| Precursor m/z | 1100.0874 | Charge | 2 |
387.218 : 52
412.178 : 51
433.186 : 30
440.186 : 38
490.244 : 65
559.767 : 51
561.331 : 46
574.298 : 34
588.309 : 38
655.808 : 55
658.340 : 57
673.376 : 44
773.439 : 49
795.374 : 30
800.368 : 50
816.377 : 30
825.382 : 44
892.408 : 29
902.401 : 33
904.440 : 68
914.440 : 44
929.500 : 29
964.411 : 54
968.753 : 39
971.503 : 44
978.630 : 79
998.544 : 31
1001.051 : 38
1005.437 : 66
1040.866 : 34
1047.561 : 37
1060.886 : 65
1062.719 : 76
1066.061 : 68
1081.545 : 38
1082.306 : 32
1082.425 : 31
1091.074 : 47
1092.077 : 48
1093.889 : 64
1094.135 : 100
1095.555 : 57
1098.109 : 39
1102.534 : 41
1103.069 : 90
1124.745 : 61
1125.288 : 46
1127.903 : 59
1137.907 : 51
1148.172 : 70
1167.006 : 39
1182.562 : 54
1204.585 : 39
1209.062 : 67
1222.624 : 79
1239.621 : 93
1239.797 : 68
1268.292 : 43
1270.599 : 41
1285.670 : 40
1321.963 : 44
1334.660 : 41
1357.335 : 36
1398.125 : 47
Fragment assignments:
574.298,b6
658.340,y6
929.500,y9
998.544,b11-NH3
1091.074,p-H2O(2+)
1285.670,y13
Ranking:
- AQGFGLGGILTPTGIGTPVEEGK | 60%

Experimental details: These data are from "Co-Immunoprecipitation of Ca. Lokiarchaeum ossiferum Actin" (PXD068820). Species of origin: Candidatus Lokiarchaeum ossiferum. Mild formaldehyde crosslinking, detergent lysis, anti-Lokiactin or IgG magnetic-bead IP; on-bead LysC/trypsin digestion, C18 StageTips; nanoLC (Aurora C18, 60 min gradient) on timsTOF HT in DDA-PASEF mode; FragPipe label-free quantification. Conditions of this sample: material: formaldehyde-crosslinked cell lysate; treatment: anti-Lokiactin antibody pull-down; extract: immunoprecipitation, on-bead digest. Proteins were cut into peptides with trypsin. Measured on timsTOF HT.